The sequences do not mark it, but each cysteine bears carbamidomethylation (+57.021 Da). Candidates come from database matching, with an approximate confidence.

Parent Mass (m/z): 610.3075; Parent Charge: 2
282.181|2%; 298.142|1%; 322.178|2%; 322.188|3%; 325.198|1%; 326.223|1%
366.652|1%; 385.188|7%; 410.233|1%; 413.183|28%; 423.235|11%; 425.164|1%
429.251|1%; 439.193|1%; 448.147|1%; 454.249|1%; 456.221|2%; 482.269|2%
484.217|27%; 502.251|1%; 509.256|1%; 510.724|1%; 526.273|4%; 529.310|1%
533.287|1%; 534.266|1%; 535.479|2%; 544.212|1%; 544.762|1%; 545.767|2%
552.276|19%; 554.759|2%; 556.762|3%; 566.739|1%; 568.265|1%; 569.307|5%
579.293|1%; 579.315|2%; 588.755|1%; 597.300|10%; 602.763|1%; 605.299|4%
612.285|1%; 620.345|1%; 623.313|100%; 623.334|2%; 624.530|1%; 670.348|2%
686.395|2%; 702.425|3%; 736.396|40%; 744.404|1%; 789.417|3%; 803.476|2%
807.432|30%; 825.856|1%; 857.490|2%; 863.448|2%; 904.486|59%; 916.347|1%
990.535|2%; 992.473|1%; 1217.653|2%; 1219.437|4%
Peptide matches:
1. [Glu->pyro-Glu]-EGFPAIAETFR, 75%
2. none of these, 25%
Matched peaks: 282.18 is int(PAI), 322.19 is y2, 385.19 is a4, 413.18 is b4, 423.24 is y3, 429.25 is int(FPAI), 456.22 is a5, 484.22 is b5, 534.27 is y4-H2O, 552.28 is y4, 569.31 is a6, 579.29 is b6-H2O, 597.30 is b6, 605.30 is y5-H2O, 623.31 is y5, 736.40 is y6, 789.42 is y7-H2O, 807.43 is y7, 904.49 is y8

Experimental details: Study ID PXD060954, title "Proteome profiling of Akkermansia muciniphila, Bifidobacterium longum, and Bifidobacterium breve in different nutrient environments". organism=Akkermansia muciniphila ATCC BAA-835. Conditions of this sample: strain: ATCC BAA-835; treatment: monoculture; medium: BHI base medium; material: cell pellet; time: 24 h. Enzymatic digestion was performed using trypsin. What were the spectra measured on? timsTOF Pro.